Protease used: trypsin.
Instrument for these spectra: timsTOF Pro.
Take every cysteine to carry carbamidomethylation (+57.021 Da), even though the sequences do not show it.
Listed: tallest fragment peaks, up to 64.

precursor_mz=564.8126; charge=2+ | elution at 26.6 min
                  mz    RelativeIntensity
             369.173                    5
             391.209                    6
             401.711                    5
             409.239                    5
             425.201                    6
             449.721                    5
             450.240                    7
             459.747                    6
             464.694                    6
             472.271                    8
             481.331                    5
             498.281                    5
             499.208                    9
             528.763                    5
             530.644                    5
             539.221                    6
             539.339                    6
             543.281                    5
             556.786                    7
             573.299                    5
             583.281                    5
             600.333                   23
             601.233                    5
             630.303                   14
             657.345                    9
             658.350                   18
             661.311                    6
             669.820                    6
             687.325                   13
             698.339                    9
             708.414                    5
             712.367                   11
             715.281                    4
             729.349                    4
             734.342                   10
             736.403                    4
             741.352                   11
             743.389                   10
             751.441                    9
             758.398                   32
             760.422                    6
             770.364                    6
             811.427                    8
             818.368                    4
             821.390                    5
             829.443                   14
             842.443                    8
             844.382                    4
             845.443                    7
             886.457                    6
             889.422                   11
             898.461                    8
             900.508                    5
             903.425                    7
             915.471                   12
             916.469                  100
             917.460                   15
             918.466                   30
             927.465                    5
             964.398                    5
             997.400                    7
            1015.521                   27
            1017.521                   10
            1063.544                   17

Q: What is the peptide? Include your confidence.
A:
1. LVSATGPQIDK - very strong, 99%

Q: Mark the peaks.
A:
m/z 600.33: y(5)
m/z 657.35: y(6)
m/z 758.40: y(7)
m/z 829.44: y(8)
m/z 916.47: y(9)
m/z 1015.52: y(10)
m/z 472.27: b(5)
m/z 811.43: y(8)-18
m/z 898.46: y(9)-18
m/z 736.40: b(8)-18

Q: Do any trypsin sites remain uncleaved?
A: The peptide contains none.